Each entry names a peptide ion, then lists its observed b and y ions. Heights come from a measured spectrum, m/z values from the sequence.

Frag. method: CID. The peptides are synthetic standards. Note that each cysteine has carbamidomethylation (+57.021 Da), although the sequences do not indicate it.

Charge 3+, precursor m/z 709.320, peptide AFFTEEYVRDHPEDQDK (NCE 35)
219.113/141 [b2]
253.116/86 [y4++]
262.140/95 [y2]
366.164/475 [y6++]
366.181/475 [b3]
390.198/660 [y3]
434.693/328 [y7++]
467.229/284 [b4]
492.207/93 [y8++]
505.225/428 [y4]
570.257/911 [y9++]
572.277/184 [b9++]
596.271/414 [b5]
619.792/651 [y10++]
629.791/257 [b10++]
634.268/272 [y5]
698.320/706 [b11++]
725.314/84 [b6]
731.321/1349 [y6]
746.846/34 [b12++]
765.845/1294 [y12++]
830.366/1888 [y13++]
868.881/4092 [b14++]
880.890/4529 [y14++]
888.377/88 [b7]
932.910/1323 [b15++]
954.424/10000 [y15++]
983.406/163 [y8]
987.446/205 [b8]
990.424/1810 [b16++]
1027.958/414 [y16++]
1139.508/18 [y9]
1143.547/48 [b9]
1258.574/141 [b10]
1395.633/198 [b11]
1401.639/73 [y11]

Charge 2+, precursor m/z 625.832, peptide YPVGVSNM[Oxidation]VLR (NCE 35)
261.123/1649 [b2]
288.203/435 [y2]
324.679/12 [y5++]
360.192/1791 [b3]
368.195/40 [y6++]
387.271/339 [y3]
417.213/890 [b4]
417.729/173 [y7++]
446.239/611 [y8++]
495.774/1438 [y9++]
516.282/2008 [b5]
534.307/311 [y4]
544.300/8594 [y10++]
603.314/530 [b6]
648.350/1287 [y5]
717.357/267 [b7]
735.382/6885 [y6]
834.450/1497 [y7]
864.392/187 [b8]
891.472/10000 [y8]
963.460/269 [b9]
990.540/4177 [y9]
1076.544/580 [b10]
1087.593/226 [y10]

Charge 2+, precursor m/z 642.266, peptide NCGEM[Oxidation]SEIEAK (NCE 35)
218.150/1212 [y2]
275.081/2817 [b2]
295.163/7 [y5++]
332.102/415 [b3]
347.193/1842 [y3]
412.197/95 [y7++]
460.277/1798 [y4]
461.145/1183 [b4]
505.229/61 [y9++]
585.244/4714 [y10++]
589.319/616 [y5]
608.180/640 [b5]
676.351/1837 [y6]
695.212/169 [b6]
823.387/2466 [y7]
824.255/1492 [b7]
937.339/930 [b8]
952.429/1190 [y8]
1009.451/10000 [y9]
1066.382/1447 [b9]
1137.419/866 [b10]
1169.481/49 [y10]

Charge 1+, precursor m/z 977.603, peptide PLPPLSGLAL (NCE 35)
308.197/126 [b3]
373.245/9 [y4]
405.250/25 [b4]
460.277/10 [y5]
518.334/150 [b5]
573.361/30 [y6]
605.366/241 [b6]
662.387/131 [b7]
670.413/181 [y7]
767.466/10000 [y8]
775.471/1429 [b8]
846.508/2100 [b9]
880.550/71 [y9]

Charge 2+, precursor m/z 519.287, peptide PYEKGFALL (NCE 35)
245.186/994 [y2]
261.123/1296 [b2]
288.145/24 [b5++]
316.223/226 [y3]
324.708/5 [y6++]
361.679/260 [b6++]
389.229/530 [y7++]
390.166/1329 [b3]
397.198/523 [b7++]
453.740/10000 [b8++]
470.761/88 [y8++]
575.282/174 [b5]
648.408/838 [y6]
722.351/1257 [b6]
777.451/4492 [y7]
793.388/2639 [b7]
906.472/3032 [b8]
940.514/1476 [y8]

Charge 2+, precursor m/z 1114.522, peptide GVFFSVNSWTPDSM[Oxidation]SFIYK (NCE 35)
310.176/10 [y2]
423.260/485 [y3]
451.234/93 [b4]
538.266/391 [b5]
552.258/88 [y9++]
570.329/266 [y4]
637.334/516 [b6]
657.361/544 [y5]
695.821/97 [y11++]
739.337/84 [y12++]
751.377/521 [b7]
796.359/229 [y13++]
804.396/359 [y6]
838.409/832 [b8]
889.409/32 [y15++]
891.428/1048 [y7]
962.943/433 [y16++]
1006.455/2322 [y8]
1024.489/1354 [b9]
1036.477/520 [y17++]
1103.508/10000 [y9]
1125.536/448 [b10]
1204.555/8306 [y10]
1222.589/25 [b11]
1337.616/201 [b12]
1390.635/2961 [y11]
1424.648/162 [b13]
1477.667/1880 [y12]
1571.683/193 [b14]
1591.710/2281 [y13]
1658.716/264 [b15]
1690.778/377 [y14]
1777.810/600 [y15]
1805.784/351 [b16]
1918.868/700 [b17]
1924.879/42 [y16]

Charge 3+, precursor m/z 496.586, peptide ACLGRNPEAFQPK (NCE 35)
147.113/188 [y1]
232.075/1735 [b2]
244.166/283 [y2]
260.150/112 [y4++]
295.668/37 [y5++]
345.159/594 [b3]
360.190/530 [y6++]
372.224/146 [y3]
385.192/185 [b7++]
402.181/111 [b4]
408.716/1390 [y7++]
449.714/1782 [b8++]
465.738/731 [y8++]
485.232/2568 [b9++]
519.293/625 [y4]
558.282/198 [b5]
572.299/5537 [y10++]
590.330/1577 [y5]
622.796/694 [b11++]
628.841/10000 [y11++]
672.325/908 [b6]
708.856/143 [y12++]
719.372/238 [y6]
769.377/49 [b7]
816.425/121 [y7]
898.420/10 [b8]
930.468/17 [y8]
969.457/6 [b9]

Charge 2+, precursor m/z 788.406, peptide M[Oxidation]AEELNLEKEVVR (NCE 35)
274.187/900 [y2]
348.122/1782 [b3]
373.256/2651 [y3]
380.222/12 [y6++]
436.764/182 [y7++]
477.165/1721 [b4]
493.785/340 [y8++]
502.298/4180 [y4]
537.760/6 [b9++]
550.327/1350 [y9++]
590.249/950 [b5]
602.282/350 [b10++]
614.848/3416 [y10++]
630.393/6494 [y5]
679.370/4526 [y11++]
701.350/123 [b12++]
704.292/708 [b6]
714.888/853 [y12++]
759.436/6709 [y6]
817.376/1204 [b7]
872.520/4409 [y7]
946.419/1030 [b8]
986.563/10000 [y8]
1074.514/396 [b9]
1099.647/6475 [y9]
1203.556/1218 [b10]
1228.690/3806 [y10]
1302.625/745 [b11]
1357.732/1281 [y11]
1401.693/1153 [b12]
1428.769/266 [y12]

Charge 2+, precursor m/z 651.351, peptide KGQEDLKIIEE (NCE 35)
186.124/21 [b2]
277.103/1141 [y2]
314.182/207 [b3]
316.187/76 [y5++]
336.172/48 [b6++]
390.187/578 [y3]
400.219/239 [b7++]
430.242/354 [y7++]
443.225/208 [b4]
503.271/668 [y4]
513.303/1530 [b9++]
558.252/342 [b5]
558.793/684 [y9++]
577.824/10000 [b10++]
587.304/2573 [y10++]
631.366/343 [y5]
671.336/392 [b6]
744.450/224 [y6]
799.431/874 [b7]
859.477/274 [y7]
912.515/2263 [b8]
988.520/506 [y8]
1025.599/5210 [b9]
1116.578/143 [y9]
1154.642/1292 [b10]
1173.600/2908 [y10]

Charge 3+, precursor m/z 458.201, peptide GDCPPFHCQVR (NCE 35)
173.056/388 [b2]
175.119/181 [y1]
274.187/45 [y2]
281.642/5 [y4++]
333.086/1545 [b3]
350.171/153 [y5++]
406.163/48 [b7++]
423.706/130 [y6++]
430.139/359 [b4]
472.232/1056 [y7++]
486.179/68 [b8++]
520.758/10000 [y8++]
527.192/9 [b5]
550.208/33 [b9++]
562.277/89 [y4]
599.742/52 [b10++]
600.774/3672 [y9++]
658.287/34 [y10++]
674.260/41 [b6]
699.336/114 [y5]
811.319/1 [b7]
846.404/7 [y6]
943.457/5 [y7]

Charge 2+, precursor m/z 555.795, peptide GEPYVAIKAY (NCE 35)
187.071/461 [b2]
253.118/2115 [y2]
283.171/4 [y5++]
284.124/239 [b3]
332.705/18 [y6++]
429.740/174 [b8++]
447.187/660 [b4]
462.763/10000 [y8++]
465.258/643 [b9++]
494.297/1880 [y4]
527.284/14 [y9++]
546.256/734 [b5]
565.334/4414 [y5]
617.293/1663 [b6]
664.403/3250 [y6]
730.377/4822 [b7]
827.466/588 [y7]
858.472/2386 [b8]
924.519/2537 [y8]
929.509/2898 [b9]

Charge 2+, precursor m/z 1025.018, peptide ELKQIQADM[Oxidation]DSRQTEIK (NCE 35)
371.229/183 [b3]
389.239/189 [y3]
490.287/901 [y4]
499.287/371 [b4]
537.268/84 [b9++]
612.372/472 [b5]
618.346/110 [y5]
638.298/238 [b11++]
655.306/128 [y11++]
716.348/392 [b12++]
719.336/120 [y12++]
740.430/475 [b6]
774.447/1183 [y6]
775.878/931 [y13++]
811.467/462 [b7]
830.902/1111 [b14++]
839.907/804 [y14++]
861.479/9595 [y7]
895.423/3379 [b15++]
903.954/1783 [y15++]
926.494/5361 [b8]
951.965/3704 [b16++]
960.496/10000 [y16++]
976.506/2424 [y8]
1073.530/208 [b9]
1123.541/5210 [y9]
1188.557/3521 [b10]
1238.568/1172 [y10]
1275.589/268 [b11]
1309.605/2208 [y11]
1431.690/703 [b12]
1437.664/1499 [y12]
1550.748/1099 [y13]
1559.748/102 [b13]
1660.796/477 [b14]
1678.807/276 [y14]
1789.839/195 [b15]

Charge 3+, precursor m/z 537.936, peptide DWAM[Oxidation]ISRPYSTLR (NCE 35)
175.119/100 [y1]
195.129/14 [y3++]
288.203/55 [y2]
302.114/2212 [b2]
320.177/20 [y5++]
368.703/609 [y6++]
373.151/662 [b3]
389.251/107 [y3]
438.705/1128 [b7++]
446.754/1331 [y7++]
476.283/534 [y4]
487.232/167 [b8++]
490.270/3926 [y8++]
520.186/1088 [b4]
546.812/1387 [y9++]
568.763/109 [b9++]
612.279/110 [b10++]
620.329/3782 [y10++]
633.270/746 [b5]
639.346/165 [y5]
655.848/10000 [y11++]
662.803/140 [b11++]
719.345/116 [b12++]
720.302/403 [b6]
736.399/2839 [y6]
876.403/165 [b7]
892.500/6 [y7]
1136.519/6 [b9]

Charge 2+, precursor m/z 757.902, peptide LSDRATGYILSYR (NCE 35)
316.150/241 [b3]
338.182/329 [y2]
351.182/112 [b7++]
407.727/480 [y6++]
425.214/843 [y3]
432.714/320 [b8++]
436.237/264 [y7++]
472.251/1072 [b4]
489.256/198 [b9++]
522.280/744 [y9++]
538.298/873 [y4]
543.289/504 [b5]
545.798/283 [b10++]
589.314/158 [b11++]
600.330/10000 [y10++]
644.336/1667 [b6]
651.382/1204 [y5]
701.358/1129 [b7]
701.360/1129 [y12++]
814.446/784 [y6]
864.421/1088 [b8]
871.467/1796 [y7]
972.515/1758 [y8]
977.505/1256 [b9]
1043.552/2898 [y9]
1090.589/1918 [b10]
1177.621/405 [b11]
1199.653/35 [y10]
1314.680/104 [y11]
1340.684/1075 [b12]
1401.712/17 [y12]